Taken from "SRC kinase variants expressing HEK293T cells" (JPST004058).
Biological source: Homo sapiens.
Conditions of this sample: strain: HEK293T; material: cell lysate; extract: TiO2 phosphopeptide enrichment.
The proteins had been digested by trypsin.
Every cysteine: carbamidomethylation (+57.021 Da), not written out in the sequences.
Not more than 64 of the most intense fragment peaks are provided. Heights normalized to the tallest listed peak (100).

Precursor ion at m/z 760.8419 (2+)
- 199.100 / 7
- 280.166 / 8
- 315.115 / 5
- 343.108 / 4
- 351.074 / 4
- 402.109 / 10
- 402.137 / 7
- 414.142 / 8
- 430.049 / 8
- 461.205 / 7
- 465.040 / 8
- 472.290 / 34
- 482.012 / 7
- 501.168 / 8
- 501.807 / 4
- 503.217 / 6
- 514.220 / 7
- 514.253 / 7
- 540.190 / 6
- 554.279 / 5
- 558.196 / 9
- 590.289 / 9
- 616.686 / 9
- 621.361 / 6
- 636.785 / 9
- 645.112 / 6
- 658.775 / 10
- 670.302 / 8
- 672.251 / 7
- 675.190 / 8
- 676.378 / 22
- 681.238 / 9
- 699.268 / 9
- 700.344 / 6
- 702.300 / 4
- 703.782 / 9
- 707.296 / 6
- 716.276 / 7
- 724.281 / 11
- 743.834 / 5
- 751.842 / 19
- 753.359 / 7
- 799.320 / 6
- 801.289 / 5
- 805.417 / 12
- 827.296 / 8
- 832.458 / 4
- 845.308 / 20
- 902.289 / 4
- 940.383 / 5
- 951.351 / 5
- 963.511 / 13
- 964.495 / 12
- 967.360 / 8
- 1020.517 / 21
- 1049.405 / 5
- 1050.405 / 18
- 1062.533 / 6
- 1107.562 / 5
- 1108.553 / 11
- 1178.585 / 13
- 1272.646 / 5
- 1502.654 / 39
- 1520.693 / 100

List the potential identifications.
{"VY(+79.97)ASGGTEGFPLSR": "very high"}

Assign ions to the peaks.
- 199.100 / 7 ?
- 280.166 / 8 ?
- 315.115 / 5 a2
- 343.108 / 4 b2
- 351.074 / 4 ?
- 402.109 / 10 internal Y(+79.97)AS
- 402.137 / 7 ?
- 414.142 / 8 b3
- 430.049 / 8 ?
- 461.205 / 7 ?
- 465.040 / 8 ?
- 472.290 / 34 y4
- 482.012 / 7 ?
- 501.168 / 8 b4
- 501.807 / 4 ?
- 503.217 / 6 ?
- 514.220 / 7 ?
- 514.253 / 7 ?
- 540.190 / 6 b5-H2O
- 554.279 / 5 y11(2+)
- 558.196 / 9 b5
- 590.289 / 9 ?
- 616.686 / 9 ?
- 621.361 / 6 ?
- 636.785 / 9 ?
- 645.112 / 6 ?
- 658.775 / 10 ?
- 670.302 / 8 ?
- 672.251 / 7 ?
- 675.190 / 8 ?
- 676.378 / 22 y6
- 681.238 / 9 ?
- 699.268 / 9 ?
- 700.344 / 6 ?
- 702.300 / 4 y13-H2O(2+)
- 703.782 / 9 ?
- 707.296 / 6 ?
- 716.276 / 7 b7
- 724.281 / 11 ?
- 743.834 / 5 ?
- 751.842 / 19 parent-H2O(2+)
- 753.359 / 7 ?
- 799.320 / 6 ?
- 801.289 / 5 ?
- 805.417 / 12 y7
- 827.296 / 8 b8-H2O
- 832.458 / 4 ?
- 845.308 / 20 b8
- 902.289 / 4 ?
- 940.383 / 5 ?
- 951.351 / 5 ?
- 963.511 / 13 ?
- 964.495 / 12 ?
- 967.360 / 8 ?
- 1020.517 / 21 y10
- 1049.405 / 5 b10
- 1050.405 / 18 ?
- 1062.533 / 6 ?
- 1107.562 / 5 y11
- 1108.553 / 11 ?
- 1178.585 / 13 y12
- 1272.646 / 5 ?
- 1502.654 / 39 ?
- 1520.693 / 100 parent

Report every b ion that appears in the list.
b2, b3, b4, b5, b7, b8 and b10.

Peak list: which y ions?
y4, y6, y7, y10, y11 and y12.

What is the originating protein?
AP-4 complex accessory subunit RUSC1 (RUSC1, Q9BVN2), residues 739 to 752.